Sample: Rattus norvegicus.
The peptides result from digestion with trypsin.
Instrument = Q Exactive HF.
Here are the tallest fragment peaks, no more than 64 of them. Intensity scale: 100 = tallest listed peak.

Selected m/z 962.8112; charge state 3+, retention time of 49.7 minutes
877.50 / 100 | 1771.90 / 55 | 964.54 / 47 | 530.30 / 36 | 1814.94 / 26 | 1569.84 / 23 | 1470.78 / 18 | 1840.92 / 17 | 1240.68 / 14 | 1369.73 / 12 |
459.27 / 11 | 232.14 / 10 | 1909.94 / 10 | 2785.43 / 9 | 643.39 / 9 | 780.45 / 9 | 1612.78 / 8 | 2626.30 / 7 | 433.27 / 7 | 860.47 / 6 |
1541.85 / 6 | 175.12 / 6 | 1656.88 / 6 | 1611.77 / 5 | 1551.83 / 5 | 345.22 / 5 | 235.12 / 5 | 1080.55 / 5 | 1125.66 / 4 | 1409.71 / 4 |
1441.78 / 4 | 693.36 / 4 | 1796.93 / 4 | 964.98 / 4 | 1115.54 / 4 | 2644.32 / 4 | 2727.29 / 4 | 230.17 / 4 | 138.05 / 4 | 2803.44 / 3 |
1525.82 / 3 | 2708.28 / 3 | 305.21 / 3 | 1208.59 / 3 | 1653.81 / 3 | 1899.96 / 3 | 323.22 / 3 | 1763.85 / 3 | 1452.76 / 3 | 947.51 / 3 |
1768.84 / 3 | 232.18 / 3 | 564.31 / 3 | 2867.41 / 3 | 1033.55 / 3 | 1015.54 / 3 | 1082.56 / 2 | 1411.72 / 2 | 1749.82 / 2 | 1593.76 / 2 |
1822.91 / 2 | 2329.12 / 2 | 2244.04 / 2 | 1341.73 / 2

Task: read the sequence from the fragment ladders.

The precursor, m/z 962.8112 with charge state 3+, has neutral mass 2885.412 Da.

From a start of water plus a proton (19.018), the y ions read from the C-terminal end:
y1 175.12: +156.10 = R
y2 232.14: +57.02 = G
y3 345.22: +113.08 = L/I
y4 459.27: +114.05 = N
y5 530.30: +71.03 = A
y6 643.39: +113.09 = L/I
y7 780.45: +137.06 = H
y8 877.50: +97.05 = P
y9 964.54: +87.04 = S
y10 1115.54: +151.00 = C(+47.98)
Taking the last y ion from MH+ leaves 1770.88 = an unread stretch

b series from the N-terminal end, starting value H+ (1.007):
b1 433.27: +432.26 = Q with the terminal +304.21
b2 564.31: +131.04 = M
b3 693.36: +129.05 = E
b4 1125.66: +432.30 = K(+304.21)
b5 1240.68: +115.02 = D
b6 1369.73: +129.05 = E
b7 1470.78: +101.05 = T
b8 1569.84: +99.06 = V
b9 1656.88: +87.04 = S
b10 1771.90: +115.02 = D
b 2244.04: +472.14 = an unread stretch

Assigned peptide [TMTpro]-QMEK[TMTpro]DETVSDC[Trioxidation]SPHIANIGR, theoretical mass 2885.414 Da. These steps cannot tell L from I.

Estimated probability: 90%
Marked peaks: 175.12 [y(1)]; 232.14 [y(2)]; 345.22 [y(3)]; 459.27 [y(4)]; 530.30 [y(5)]; 643.39 [y(6)]; 780.45 [y(7)]; 877.50 [y(8)]; 964.54 [y(9)]; 1115.54 [y(10)]; 433.27 [b(1)]; 564.31 [b(2)]; 693.36 [b(3)]; 1125.66 [b(4)]; 1240.68 [b(5)]; 1369.73 [b(6)]; 1470.78 [b(7)]; 1569.84 [b(8)]; 1656.88 [b(9)]; 1771.90 [b(10)]; 2244.04 [b(14)]; 860.47 [y(8)-NH3]; 947.51 [y(9)-NH3]; 1452.76 [b(7)-H2O]; 1551.83 [b(8)-H2O]; 1341.73 [a(6)]; 1541.85 [a(8)]; 235.12 [int(PH)]; 305.21 [intact tag]